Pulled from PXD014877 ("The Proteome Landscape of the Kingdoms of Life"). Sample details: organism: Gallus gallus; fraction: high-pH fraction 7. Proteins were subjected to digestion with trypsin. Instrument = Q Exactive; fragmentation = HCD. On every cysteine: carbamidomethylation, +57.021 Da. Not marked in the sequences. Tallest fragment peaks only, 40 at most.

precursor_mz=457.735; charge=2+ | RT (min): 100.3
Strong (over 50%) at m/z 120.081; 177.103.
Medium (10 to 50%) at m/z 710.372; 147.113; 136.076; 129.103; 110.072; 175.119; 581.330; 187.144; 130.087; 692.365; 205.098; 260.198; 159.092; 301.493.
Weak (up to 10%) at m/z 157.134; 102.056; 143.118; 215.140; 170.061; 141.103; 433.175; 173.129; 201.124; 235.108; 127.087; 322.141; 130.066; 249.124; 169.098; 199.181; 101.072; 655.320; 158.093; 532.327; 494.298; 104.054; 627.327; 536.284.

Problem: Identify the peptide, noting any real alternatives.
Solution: {"GFESSFLK": "very strong"}

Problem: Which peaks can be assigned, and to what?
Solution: 102.06 is imm. E, 120.08 is imm. F, 129.10 is y1-H2O, 130.09 is y1-NH3, 147.11 is y1, 177.10 is a2, 205.10 is b2, 235.11 is internal-SF, 260.20 is y2, 322.14 is internal-SSF, 494.30 is y4, 581.33 is y5, 692.37 is y6-H2O, 710.37 is y6